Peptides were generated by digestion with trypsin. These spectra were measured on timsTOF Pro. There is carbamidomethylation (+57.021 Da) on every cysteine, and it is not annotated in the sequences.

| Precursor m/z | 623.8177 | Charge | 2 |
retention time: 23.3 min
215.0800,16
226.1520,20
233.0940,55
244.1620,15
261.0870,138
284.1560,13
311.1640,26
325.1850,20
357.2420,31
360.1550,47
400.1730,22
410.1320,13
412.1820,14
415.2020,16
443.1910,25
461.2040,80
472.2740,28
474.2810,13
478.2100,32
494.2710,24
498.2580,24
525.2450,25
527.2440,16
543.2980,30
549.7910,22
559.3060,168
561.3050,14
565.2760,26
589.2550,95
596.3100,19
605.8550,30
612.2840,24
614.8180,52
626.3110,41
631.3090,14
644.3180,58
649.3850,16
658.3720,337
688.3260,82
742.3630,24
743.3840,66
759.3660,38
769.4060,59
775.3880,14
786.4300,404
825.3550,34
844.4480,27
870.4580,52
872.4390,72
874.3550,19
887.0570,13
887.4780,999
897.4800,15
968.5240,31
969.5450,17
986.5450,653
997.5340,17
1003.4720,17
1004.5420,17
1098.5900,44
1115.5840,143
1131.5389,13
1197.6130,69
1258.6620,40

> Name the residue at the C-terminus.
K, that is, lysine.

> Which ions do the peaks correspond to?
226.15: y2-H2O
233.09: a2
244.16: y2
261.09: b2
357.24: y3
360.16: b3
443.19: b4-H2O
461.20: b4
472.27: y4
549.79: y10-NH3²⁺
559.31: y5
589.26: b5
614.82: p-H2O²⁺
658.37: y6
688.33: b6
769.41: y7-NH3
786.43: y7
870.46: y8-NH3
887.48: y8
968.52: y9-H2O
986.55: y9
1003.47: b9
1115.58: y10

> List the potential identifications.
  MEVTQVSDLPK	0.99